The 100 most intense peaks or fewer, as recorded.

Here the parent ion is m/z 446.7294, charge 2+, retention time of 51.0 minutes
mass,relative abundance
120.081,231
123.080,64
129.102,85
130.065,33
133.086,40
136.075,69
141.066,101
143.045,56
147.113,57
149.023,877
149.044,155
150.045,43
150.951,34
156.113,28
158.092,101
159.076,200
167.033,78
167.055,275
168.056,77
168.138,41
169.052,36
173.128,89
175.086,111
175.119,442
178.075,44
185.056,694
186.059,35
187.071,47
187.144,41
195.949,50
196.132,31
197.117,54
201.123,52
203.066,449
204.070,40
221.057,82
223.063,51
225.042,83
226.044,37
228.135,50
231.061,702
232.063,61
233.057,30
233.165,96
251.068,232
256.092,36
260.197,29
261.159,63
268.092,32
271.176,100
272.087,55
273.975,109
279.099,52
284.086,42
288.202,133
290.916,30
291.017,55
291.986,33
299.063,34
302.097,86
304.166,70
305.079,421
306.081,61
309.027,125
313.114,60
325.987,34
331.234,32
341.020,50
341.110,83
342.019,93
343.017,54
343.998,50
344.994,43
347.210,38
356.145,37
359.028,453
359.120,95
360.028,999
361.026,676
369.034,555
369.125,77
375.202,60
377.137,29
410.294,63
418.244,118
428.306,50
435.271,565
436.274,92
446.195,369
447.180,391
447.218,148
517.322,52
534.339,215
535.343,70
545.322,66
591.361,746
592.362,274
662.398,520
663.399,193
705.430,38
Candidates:
  DDAGVFIR, secure, 99%
PTMs: none
Formula: C39H61N11O13
Precursor error: -0.9 ppm
Taxon: Echinicola pacifica
Interpreted peaks: 120.081 immonium F, 158.092 y1-NH3, 175.119 y1, 203.066 a2, 204.070 a2 M+1, 228.135 internal-AGV, 231.061 b2, 232.063 b2 M+1, 271.176 y2-NH3, 284.086 b3-H2O, 288.202 y2, 302.097 b3, 304.166 internal-GVF, 341.110 b4-H2O, 359.120 b4, 375.202 internal-AGVF, 418.244 y3-NH3, 435.271 y3, 436.274 y3 M+1, 534.339 y4, 535.343 y4 M+1, 591.361 y5, 592.362 y5 M+1, 662.398 y6, 663.399 y6 M+1

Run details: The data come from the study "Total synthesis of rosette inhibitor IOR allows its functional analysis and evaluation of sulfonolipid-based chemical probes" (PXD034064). Proteins were cut into peptides with trypsin.